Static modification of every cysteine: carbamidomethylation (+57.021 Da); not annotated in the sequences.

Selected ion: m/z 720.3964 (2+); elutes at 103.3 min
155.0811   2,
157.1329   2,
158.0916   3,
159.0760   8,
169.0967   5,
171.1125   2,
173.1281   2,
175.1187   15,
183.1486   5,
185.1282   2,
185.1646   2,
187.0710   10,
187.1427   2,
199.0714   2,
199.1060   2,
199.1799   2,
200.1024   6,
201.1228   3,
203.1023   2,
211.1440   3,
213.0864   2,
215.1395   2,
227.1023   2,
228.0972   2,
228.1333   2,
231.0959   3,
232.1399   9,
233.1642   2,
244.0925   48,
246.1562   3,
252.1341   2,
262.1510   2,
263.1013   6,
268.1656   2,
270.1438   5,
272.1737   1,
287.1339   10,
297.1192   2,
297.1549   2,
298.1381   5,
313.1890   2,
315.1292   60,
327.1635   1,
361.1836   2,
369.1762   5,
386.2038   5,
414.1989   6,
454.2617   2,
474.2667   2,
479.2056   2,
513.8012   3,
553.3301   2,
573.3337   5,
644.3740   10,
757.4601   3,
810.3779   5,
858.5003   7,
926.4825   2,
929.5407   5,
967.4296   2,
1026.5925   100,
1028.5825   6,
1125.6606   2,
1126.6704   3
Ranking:
- DAGAVPATIAVIEGR [99%]
Formula: C62H106N18O21
Monoisotopic mass: 1438.7780 Da
Precursor error: +0.2 ppm
Matched intensity: 82%
Protein's organism: Ruegeria pomeroyi
Order not shown by the fragments: D1-A2
Fragment ions: 157.13 is internal IA-CO | 158.09 is y1-NH3 | 159.08 is a2 | 169.10 is internal PA | 171.11 is internal AV | 175.12 is y1 | 185.13 is internal IA | 187.07 is b2 | 187.14 is internal TI-CO | 200.10 is internal AGA | 215.14 is internal TI | 228.13 is internal GAV | 232.14 is y2 | 244.09 is b3 | 252.13 is internal PAT-H2O | 268.17 is internal AVP | 270.14 is internal PAT | 287.13 is a4 | 297.12 is b4-H2O | 315.13 is b4 | 361.18 is y3 | 386.20 is a5 | 414.20 is b5 | 454.26 is internal PATIA | 474.27 is y4 | 513.80 is y10^2+ | 553.33 is internal PATIAV | 573.33 is y5 | 644.37 is y6 | 757.46 is y7 | 858.50 is y8 | 929.54 is y9 | 1026.59 is y10 | 1125.66 is y11 | 1126.67 is y11 M+1

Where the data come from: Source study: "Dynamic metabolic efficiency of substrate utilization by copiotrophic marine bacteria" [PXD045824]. Species in the dataset: Alteromonas macleodii and Ruegeria pomeroyi DSS-3. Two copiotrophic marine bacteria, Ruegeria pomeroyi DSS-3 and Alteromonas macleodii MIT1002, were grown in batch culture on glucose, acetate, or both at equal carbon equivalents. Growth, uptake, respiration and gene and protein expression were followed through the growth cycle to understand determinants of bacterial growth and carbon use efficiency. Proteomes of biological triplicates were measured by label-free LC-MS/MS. The sample: strain: DSS-3; material: cells; medium: acetate. The digesting enzyme was trypsin. MS used: Orbitrap Fusion.